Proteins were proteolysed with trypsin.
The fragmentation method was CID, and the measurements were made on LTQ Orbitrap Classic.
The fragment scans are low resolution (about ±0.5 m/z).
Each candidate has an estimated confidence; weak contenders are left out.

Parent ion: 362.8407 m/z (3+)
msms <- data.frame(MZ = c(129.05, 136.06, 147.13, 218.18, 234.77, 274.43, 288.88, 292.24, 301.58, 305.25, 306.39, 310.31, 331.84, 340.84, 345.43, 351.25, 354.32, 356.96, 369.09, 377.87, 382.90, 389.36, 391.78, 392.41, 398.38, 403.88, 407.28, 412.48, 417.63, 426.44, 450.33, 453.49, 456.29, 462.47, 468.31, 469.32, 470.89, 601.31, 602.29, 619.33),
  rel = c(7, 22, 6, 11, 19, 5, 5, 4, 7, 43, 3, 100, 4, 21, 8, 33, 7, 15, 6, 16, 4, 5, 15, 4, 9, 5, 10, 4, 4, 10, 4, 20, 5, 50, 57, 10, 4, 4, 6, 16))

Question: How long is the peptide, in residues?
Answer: 9 residues.

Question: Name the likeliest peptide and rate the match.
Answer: YKDPDYSAK
P(correct): 99%

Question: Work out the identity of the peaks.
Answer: y1 = 147.13, y2 = 218.18, y3 = 305.25, y4 = 468.31, y4++ = 234.77, y6++ = 340.84, y7++ = 398.38, y8++ = 462.47, b3 = 407.28, b5 = 619.33, b5++ = 310.31, b6++ = 391.78, b8++ = 470.89, y4-H2O = 450.33, y8-H2O++ = 453.49, b5-H2O = 601.31, b5-NH3 = 602.29, b7-H2O++ = 426.44, precursor-H2O+++ = 356.96, immonium Y = 136.06, y4 M+1 = 469.32